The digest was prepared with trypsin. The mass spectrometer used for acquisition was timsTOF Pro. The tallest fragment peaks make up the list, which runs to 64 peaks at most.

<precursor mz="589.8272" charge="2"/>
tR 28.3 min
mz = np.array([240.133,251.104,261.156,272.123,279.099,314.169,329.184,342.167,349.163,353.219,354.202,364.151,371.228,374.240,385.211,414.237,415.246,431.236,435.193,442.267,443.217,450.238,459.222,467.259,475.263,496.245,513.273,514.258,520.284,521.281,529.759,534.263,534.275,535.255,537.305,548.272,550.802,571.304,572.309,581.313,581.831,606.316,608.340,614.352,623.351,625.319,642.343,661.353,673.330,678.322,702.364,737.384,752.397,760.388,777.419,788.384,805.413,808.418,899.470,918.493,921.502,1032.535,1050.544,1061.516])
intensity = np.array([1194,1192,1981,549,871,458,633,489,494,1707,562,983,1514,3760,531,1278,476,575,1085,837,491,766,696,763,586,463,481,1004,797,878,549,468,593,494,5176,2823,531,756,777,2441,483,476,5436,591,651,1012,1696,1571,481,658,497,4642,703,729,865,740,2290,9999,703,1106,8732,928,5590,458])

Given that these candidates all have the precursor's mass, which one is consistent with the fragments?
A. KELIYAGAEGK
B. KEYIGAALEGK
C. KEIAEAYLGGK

KEIAEAYLGGK (C).

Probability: 0.99
Fragment annotation: 808.418 (y8) | 921.502 (y9) | 1050.544 (y10) | 608.340 (y6) | 537.305 (y5) | 737.384 (y7) | 374.240 (y4) | 581.313 (prec-NH3^2+) | 805.413 (b7) | 261.156 (y3) | 353.219 (b3-H2O) | 642.343 (b6) | 371.228 (b3) | 240.133 (b2-H2O) | 918.493 (b8) | 625.319 (b6-NH3) | 364.151 (int(EAY)) | 1032.535 (b10) | 777.419 (a7) | 442.267 (b4) | 571.304 (b5) | 788.384 (b7-NH3) | 614.352 (a6) | 354.202 (b3-NH3) | 272.123 (int(AEA)) | 385.211 (int(IAEA)) | 314.169 (int(EIA))